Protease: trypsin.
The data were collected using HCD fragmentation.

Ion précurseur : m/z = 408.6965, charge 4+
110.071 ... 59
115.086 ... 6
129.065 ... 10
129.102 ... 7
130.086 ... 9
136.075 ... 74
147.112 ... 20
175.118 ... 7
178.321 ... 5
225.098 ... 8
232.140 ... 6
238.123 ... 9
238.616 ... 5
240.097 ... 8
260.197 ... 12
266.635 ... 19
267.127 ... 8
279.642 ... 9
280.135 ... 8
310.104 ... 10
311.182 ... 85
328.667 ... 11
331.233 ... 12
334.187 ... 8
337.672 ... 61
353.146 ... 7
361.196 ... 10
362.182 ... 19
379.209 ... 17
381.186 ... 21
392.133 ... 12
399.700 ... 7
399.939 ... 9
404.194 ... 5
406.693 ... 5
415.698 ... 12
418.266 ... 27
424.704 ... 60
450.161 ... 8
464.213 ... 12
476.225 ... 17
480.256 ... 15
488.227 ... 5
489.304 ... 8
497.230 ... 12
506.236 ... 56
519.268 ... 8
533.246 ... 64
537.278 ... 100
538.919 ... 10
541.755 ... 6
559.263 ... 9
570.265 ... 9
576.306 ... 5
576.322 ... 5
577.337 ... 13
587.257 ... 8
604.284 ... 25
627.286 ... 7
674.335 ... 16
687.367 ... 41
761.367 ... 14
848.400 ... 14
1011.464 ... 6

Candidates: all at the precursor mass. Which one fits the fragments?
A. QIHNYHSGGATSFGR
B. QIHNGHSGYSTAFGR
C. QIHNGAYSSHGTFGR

C.

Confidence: 99%
Matched peaks: 110.071 Imm-H | 129.065 internal GA | 136.075 Imm-Y | 175.118 y1+ | 225.098 internal SH | 232.140 y2+ | 238.123 b4-H2O++ | 238.616 b4-NH3++ | 266.635 b5-H2O++ | 267.127 b5-NH3++ | 328.667 y6-H2O++ | 337.672 y6++ | 361.196 b3-H2O+ | 362.182 b3-NH3+ | 379.209 b3+ | 381.186 y7++ | 404.194 precursor-H2O++++ | 415.698 y8-H2O++ | 424.704 y8++ | 464.213 y13+++ | 476.225 b4-NH3+ | 480.256 y4+ | 497.230 y9-H2O++ | 506.236 y9++ | 519.268 y5-H2O+ | 533.246 b5-NH3+ | 537.278 y5+ | 541.755 y10++ | 570.265 y11++ | 604.284 b6-NH3+ | 627.286 b12++ | 674.335 y6+ | 761.367 y7+ | 848.400 y8+ | 1011.464 y9+